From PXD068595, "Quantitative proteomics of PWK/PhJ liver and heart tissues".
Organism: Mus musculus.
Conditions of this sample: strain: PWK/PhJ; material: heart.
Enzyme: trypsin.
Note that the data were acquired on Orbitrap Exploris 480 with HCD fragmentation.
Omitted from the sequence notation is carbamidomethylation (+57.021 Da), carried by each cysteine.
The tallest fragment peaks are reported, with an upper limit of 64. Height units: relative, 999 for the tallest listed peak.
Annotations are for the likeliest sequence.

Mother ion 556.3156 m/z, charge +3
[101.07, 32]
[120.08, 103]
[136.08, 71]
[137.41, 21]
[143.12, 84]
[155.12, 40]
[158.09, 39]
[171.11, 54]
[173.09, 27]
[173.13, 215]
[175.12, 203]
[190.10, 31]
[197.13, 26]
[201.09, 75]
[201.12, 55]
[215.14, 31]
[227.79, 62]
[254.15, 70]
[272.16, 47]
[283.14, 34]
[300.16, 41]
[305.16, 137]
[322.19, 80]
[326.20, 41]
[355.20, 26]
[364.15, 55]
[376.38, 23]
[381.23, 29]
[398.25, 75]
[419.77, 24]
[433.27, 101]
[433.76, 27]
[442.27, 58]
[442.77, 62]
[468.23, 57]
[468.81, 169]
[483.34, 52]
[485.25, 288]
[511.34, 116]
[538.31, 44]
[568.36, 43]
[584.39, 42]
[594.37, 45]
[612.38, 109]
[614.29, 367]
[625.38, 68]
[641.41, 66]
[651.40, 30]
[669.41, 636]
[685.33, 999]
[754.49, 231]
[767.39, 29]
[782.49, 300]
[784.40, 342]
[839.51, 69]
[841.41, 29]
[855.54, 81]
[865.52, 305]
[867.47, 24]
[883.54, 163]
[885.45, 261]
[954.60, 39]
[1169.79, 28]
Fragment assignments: 175.12 y1 +R, 322.19 y2 +F, 485.25 y3 +Y, 614.29 y4 +E, 685.33 y5 +A, 784.40 y6 +V, 885.45 y7 +T, 398.25 b4, 511.34 b5 +L, 612.38 b6 +T, 669.41 b7 +G, 782.49 b8 +L, 883.54 b9 +T, 442.27 b9 2+, 158.09 y1-NH3, 305.16 y2-NH3, 468.23 y3-NH3, 381.23 b4-NH3, 594.37 b6-H2O, 651.40 b7-H2O, 326.20 b7-H2O 2+, 865.52 b9-H2O, 433.27 b9-H2O 2+, 433.76 b9-NH3 2+, 483.34 a5, 641.41 a7, 754.49 a8, 855.54 a9, 143.12 int(VA-CO), 171.11 int(VA), 173.09 int(AE-CO), 173.13 int(TV-CO), 197.13 int(LT-H2O), 201.09 int(AE), 201.12 int(TV), 215.14 int(LT), 254.15 int(LTG-H2O), 272.16 int(LTG), 300.16 int(VAE), 364.15 int(AEY), 120.08 immonium F, 136.08 immonium Y, 442.77 b9 2+ iso1
Peptide candidates:
#1 ARVALTGLTVAEYFR: secure
Modified residues: none | Theoretical neutral mass: 1665.9202 Da | Precursor mass error: +2.8 ppm | Share of listed intensity explained: 88% | Backbone bonds with an ion: 11 of 14 | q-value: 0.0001 | Measured neutral mass: 1665.925 Da